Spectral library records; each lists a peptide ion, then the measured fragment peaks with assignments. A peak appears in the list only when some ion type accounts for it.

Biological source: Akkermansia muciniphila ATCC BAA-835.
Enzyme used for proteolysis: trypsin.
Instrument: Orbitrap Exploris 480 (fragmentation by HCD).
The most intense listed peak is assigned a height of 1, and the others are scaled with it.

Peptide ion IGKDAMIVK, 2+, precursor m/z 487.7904
104.053,0.03 immonium M
129.102,0.69 y(1)-18
130.086,0.23 y(1)-17
143.118,0.23 a(2)
147.113,0.51 y(1)
171.113,0.10 b(2)
186.123,0.29 internal GK
228.170,0.04 y(2)-18
246.181,0.28 y(2)
299.208,0.03 b(3)
301.150,0.03 internal GKD
316.168,0.03 internal AMI
318.111,0.15 internal DAM
359.264,0.07 y(3)
372.186,0.03 internal GKDA
394.222,0.11 y(7)-17^2
396.226,0.02 b(4)-18
402.733,0.40 y(7)^2
414.236,0.09 b(4)
431.250,0.84 y(8)^2
446.209,0.03 internal KDAM
479.281,0.03 precursor-17^2
485.272,0.06 b(5)
490.305,0.06 y(4)
561.341,0.21 y(5)
588.315,0.05 a(6)
598.301,0.04 b(6)-18
616.312,0.45 b(6)
658.358,0.08 y(6)-18
659.351,0.02 y(6)-17
676.369,0.73 y(6)
701.404,0.05 a(7)
729.395,0.33 b(7)
828.459,0.09 b(8)
861.487,1.00 y(8)
Estimated probability: 99%

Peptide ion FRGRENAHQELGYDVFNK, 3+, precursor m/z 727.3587
110.071,0.05 immonium H
120.081,0.25 immonium F
129.102,0.35 y(1)-18
130.087,0.06 y(1)-17
136.076,0.06 immonium Y
147.113,0.15 y(1)
244.130,0.08 y(2)-17
261.156,0.20 y(2)
391.202,0.04 y(3)-17
408.224,0.10 y(3)
484.744,0.04 b(8)^2
507.294,0.09 y(4)
613.298,0.09 b(10)^2
669.837,0.04 b(11)^2
698.350,0.05 b(12)^2
721.363,0.04 precursor-18^3
721.687,0.24 precursor-17^3
779.883,0.04 b(13)^2
780.377,0.05 b(13)^2 iso1
823.875,0.04 y(14)-17^2
828.882,0.10 b(14)-17^2
837.393,1.00 b(14)^2
878.412,0.04 b(15)-17^2
886.932,0.31 b(15)^2
960.460,0.25 b(16)^2
1017.491,0.13 b(17)^2
Estimated probability: 99%

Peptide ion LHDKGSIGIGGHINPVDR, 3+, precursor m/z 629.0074
110.071,0.74 immonium H
175.119,0.38 y(1)
223.156,0.22 a(2)
251.150,0.80 b(2)
253.093,0.15 internal HD
366.177,0.26 b(3)
425.731,0.18 y(7)^2
454.242,0.08 y(8)^2
482.753,0.23 y(9)^2
486.268,0.41 y(4)
539.293,0.08 y(10)^2
567.806,0.19 y(11)^2
583.282,0.06 y(5)-17
586.813,0.40 b(12)^2
591.312,0.85 y(17)^3
600.310,0.77 y(5)
620.316,0.09 b(6)-18
622.997,0.12 precursor-18^3
624.346,0.06 y(12)^2
643.357,0.09 b(13)^2
667.862,0.07 y(13)^2
696.374,0.34 y(14)^2
700.371,0.13 b(14)^2
713.394,0.56 y(6)
751.413,0.06 b(7)
760.422,0.46 y(15)^2
808.429,0.14 b(8)
817.935,1.00 y(16)^2
850.454,0.12 y(7)
855.957,0.07 b(17)^2
886.466,0.06 y(17)^2
907.482,0.13 y(8)
921.518,0.11 b(9)
964.498,0.48 y(9)
1035.563,0.20 b(11)
1134.603,0.23 y(11)
Estimated probability: 99%